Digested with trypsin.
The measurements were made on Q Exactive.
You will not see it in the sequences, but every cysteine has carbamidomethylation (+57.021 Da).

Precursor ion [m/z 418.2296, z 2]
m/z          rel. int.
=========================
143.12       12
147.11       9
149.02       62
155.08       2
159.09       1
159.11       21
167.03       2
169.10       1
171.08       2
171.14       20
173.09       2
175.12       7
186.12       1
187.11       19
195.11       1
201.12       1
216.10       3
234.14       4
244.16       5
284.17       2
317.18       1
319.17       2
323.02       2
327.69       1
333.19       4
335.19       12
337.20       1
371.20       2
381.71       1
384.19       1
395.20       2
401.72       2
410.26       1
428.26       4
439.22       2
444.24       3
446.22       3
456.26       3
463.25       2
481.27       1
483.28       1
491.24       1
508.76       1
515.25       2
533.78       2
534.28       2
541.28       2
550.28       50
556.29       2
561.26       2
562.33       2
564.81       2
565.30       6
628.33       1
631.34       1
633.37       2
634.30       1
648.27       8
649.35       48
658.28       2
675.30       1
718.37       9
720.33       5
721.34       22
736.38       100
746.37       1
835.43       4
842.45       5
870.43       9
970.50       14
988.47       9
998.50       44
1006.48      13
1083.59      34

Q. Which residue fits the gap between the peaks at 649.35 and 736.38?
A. The residue matching the gap of 87.03 is serine (S), residue mass 87.03.

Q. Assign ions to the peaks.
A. y1+ (147.11) | y2+ (234.14) | y3+ (335.19) | y4+ (463.25) | y5+ (550.28) | y6+ (649.35) | y7+ (736.38) | b2+ (187.11) | y3-H2O+ (317.18) | y4-NH3+ (446.22) | y6-H2O+ (631.34) | y7-H2O+ (718.37) | b2-H2O+ (169.10) | a2+ (159.11) | internal SQ (216.10)

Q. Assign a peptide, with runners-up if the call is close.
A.
1. VSVSQTSK | 0.99